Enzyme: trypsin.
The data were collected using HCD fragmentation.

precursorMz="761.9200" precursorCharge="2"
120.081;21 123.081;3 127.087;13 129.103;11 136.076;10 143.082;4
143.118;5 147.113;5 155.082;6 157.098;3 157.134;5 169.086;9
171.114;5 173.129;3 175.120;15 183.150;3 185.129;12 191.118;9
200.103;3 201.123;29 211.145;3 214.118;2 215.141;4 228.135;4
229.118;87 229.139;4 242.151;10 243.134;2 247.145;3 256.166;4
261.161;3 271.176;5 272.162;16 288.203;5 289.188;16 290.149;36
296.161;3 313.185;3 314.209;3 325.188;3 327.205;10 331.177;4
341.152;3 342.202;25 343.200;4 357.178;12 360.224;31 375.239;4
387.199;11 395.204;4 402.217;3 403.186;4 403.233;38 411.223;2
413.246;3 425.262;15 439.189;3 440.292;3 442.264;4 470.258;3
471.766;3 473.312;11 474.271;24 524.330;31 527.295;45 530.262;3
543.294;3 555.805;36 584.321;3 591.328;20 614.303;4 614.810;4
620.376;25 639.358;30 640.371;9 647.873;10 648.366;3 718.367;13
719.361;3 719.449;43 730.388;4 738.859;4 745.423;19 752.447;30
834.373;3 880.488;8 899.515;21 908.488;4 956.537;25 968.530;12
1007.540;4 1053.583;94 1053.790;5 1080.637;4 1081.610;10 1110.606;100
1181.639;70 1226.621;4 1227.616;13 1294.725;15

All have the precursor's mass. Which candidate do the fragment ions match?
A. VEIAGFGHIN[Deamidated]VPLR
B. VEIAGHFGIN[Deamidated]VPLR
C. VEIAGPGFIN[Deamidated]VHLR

C

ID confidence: firm, 99%
Fragment assignments:
- y1 +R, 175.120
- y2 +L, 288.203
- y3 +H, 425.262
- y4 +V, 524.330
- y5 +N[Deamidated], 639.358
- y6 +I, 752.447
- y7 +F, 899.515
- y8 +G, 956.537
- y9 +P, 1053.583
- y9(2+), 527.295
- y10 +G, 1110.606
- y10(2+), 555.805
- y11 +A, 1181.639
- y11(2+), 591.328
- y12 +I, 1294.725
- y12(2+), 647.873
- b2 +VE, 229.118
- b3 +I, 342.202
- b4 +A, 413.246
- b5 +G, 470.258
- y2-17, 271.176
- a2, 201.123
- a3, 314.209
- a5, 442.264
- internal GP-28, 127.087
- internal GP, 155.082
- internal IA-28, 157.134
- internal IA, 185.129
- internal EI-28, 215.141
- internal IAG, 242.151
- internal EI, 243.134
- internal FI, 261.161
- internal PGFIN[Deamidated], 530.262
- F immonium, 120.081